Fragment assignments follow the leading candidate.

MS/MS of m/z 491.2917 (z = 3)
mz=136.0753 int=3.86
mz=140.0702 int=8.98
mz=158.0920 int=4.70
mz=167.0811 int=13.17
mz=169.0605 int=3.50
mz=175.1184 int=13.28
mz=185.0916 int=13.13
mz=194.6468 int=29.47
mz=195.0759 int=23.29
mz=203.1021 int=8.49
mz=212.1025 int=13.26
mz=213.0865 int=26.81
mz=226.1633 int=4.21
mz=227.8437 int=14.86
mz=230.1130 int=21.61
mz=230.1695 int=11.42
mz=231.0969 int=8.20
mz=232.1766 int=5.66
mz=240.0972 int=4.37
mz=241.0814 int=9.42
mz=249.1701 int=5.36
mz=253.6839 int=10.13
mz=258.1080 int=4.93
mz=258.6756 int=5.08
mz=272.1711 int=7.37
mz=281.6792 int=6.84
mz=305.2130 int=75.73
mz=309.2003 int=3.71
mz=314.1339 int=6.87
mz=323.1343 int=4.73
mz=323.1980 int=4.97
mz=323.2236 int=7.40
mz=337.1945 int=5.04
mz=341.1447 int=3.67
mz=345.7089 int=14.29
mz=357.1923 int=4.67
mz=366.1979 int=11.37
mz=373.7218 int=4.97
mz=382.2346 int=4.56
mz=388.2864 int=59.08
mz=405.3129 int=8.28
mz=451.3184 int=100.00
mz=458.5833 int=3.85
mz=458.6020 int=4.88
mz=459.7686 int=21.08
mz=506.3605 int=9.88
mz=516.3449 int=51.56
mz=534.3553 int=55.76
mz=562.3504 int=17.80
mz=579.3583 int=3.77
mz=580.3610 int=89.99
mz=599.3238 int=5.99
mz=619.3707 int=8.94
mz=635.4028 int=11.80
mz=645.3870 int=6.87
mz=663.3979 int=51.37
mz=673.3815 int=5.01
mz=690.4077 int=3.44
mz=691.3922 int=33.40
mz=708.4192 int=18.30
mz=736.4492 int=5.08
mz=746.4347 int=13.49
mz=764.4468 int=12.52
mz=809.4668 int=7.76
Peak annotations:
451.3184  y1
226.1633  y1++
580.3610  y2
708.4192  y3
809.4668  y4
534.3553  b2
663.3979  b3
764.4468  b4
562.3504  y2-H2O
281.6792  y2-H2O++
690.4077  y3-H2O
691.3922  y3-NH3
345.7089  y3-H2O++
516.3449  b2-H2O
258.6756  b2-H2O++
645.3870  b3-H2O
323.1980  b3-H2O++
746.4347  b4-H2O
373.7218  b4-H2O++
405.3129  a1
506.3605  a2
635.4028  a3
736.4492  a4
203.1021  int(TE-CO)
212.1025  int(TQ-H2O)
213.0865  int(TE-H2O)
230.1130  int(TQ)
231.0969  int(TE)
240.0972  int(QE-H2O)
258.1080  int(QE)
305.2130  whole tag
Shortlist:
#1 K(+304.21)TETQEK(+304.21) (0.80)

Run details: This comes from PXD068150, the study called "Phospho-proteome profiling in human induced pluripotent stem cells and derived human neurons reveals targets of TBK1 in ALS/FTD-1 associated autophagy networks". Sample source (organism): Homo sapiens. Sample details: method: TMTpro 18-plex, Orbitrap HCD MS2. Digestion was done with trypsin. Fragmentation mode: HCD.